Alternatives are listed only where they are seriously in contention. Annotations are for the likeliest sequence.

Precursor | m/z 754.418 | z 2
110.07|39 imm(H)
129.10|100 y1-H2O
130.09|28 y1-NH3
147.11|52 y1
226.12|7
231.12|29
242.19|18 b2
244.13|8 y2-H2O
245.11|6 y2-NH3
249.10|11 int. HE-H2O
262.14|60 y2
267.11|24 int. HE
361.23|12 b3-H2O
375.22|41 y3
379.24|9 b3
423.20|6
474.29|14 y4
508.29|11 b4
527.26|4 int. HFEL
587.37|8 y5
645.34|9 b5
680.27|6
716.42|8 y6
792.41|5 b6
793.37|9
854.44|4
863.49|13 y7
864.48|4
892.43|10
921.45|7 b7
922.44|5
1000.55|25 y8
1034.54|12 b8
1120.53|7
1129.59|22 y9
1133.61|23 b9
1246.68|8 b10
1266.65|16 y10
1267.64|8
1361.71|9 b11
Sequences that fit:
- LKHEHFELVLDK, 0.99
Chemical formula: C70H110N18O19 | Calculated mass: 1506.8195 Da | Matched intensity: 86% | Backbone bonds with an ion: 10 of 11 | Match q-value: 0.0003 | Measured neutral mass: 1506.821 Da | Order not fixed by the main ion series: L1-K2

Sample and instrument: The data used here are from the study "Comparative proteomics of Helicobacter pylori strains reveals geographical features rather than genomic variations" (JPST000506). The sample: organism: Helicobacter pylori. Proteolysis was carried out with trypsin.